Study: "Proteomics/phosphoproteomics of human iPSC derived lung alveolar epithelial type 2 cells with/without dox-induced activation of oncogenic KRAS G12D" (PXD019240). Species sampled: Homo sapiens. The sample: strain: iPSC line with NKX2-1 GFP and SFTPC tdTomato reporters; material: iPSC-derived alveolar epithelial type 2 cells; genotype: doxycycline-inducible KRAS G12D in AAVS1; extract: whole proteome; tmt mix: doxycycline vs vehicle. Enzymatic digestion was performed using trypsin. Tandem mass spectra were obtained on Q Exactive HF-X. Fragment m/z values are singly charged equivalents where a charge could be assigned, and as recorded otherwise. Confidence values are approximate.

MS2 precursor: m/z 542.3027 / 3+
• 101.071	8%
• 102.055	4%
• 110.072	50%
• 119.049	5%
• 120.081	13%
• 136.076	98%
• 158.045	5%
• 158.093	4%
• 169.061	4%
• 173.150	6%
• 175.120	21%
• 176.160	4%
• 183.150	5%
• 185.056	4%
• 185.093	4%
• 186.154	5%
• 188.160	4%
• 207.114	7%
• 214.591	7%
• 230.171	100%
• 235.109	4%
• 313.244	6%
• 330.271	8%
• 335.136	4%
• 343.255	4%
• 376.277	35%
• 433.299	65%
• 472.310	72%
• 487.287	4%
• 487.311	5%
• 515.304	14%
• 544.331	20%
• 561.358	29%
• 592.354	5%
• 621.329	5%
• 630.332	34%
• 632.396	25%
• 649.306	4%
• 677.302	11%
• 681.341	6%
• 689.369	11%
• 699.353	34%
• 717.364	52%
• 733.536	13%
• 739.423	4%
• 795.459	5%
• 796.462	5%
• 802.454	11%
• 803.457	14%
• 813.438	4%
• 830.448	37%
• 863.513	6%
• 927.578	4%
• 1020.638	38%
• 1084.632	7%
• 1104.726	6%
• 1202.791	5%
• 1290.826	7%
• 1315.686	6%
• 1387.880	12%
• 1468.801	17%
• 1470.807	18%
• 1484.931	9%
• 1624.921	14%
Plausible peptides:
* (tmt)-GK(succ)DSLYAQGK(tmt)	90%
Mods: a TMT 6/10/11-plex tag on the N-terminus, succinylation on K2 and a TMT 6/10/11-plex tag on K10; Monoisotopic mass: 1623.8874 Da; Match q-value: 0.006; Protein match: Large ribosomal subunit protein eL42 (RPL36A, P83881); Residues: 29-38
Labelled peaks:
101.071  immonium Q
136.076  immonium Y
207.114  internal YA-CO
230.171  tag ion
235.109  internal YA
376.277  y1
433.299  y2
487.311  a2
515.304  b2
544.331  y3-NH3
561.358  y3
630.332  b3
632.396  y4
689.369  a4
699.353  b4-H2O
717.364  b4
795.459  y5
802.454  a5
830.448  b5